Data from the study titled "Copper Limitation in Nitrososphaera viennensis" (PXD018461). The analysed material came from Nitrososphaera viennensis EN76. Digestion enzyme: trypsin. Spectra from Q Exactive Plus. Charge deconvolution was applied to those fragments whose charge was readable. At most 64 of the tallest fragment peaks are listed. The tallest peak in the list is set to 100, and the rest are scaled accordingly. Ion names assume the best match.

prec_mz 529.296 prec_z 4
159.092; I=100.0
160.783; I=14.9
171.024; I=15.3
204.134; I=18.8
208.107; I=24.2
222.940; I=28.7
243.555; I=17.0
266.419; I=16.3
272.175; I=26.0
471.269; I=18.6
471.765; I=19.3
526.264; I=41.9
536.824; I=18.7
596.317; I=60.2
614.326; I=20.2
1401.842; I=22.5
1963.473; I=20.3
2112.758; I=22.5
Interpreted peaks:
159.092 → imm(W)
204.134 → y2
208.107 → b2-H2O
471.269 → y8-H2O²⁺
471.765 → y8-NH3²⁺
526.264 → b5-NH3
536.824 → y9²⁺
596.317 → b6-H2O
614.326 → b6
Proposed peptide: QPFLGALEWIQEEIKKGK
Probability correct: 60%
Not ruled out: something else - 40%
Measured neutral mass: 2113.155 Da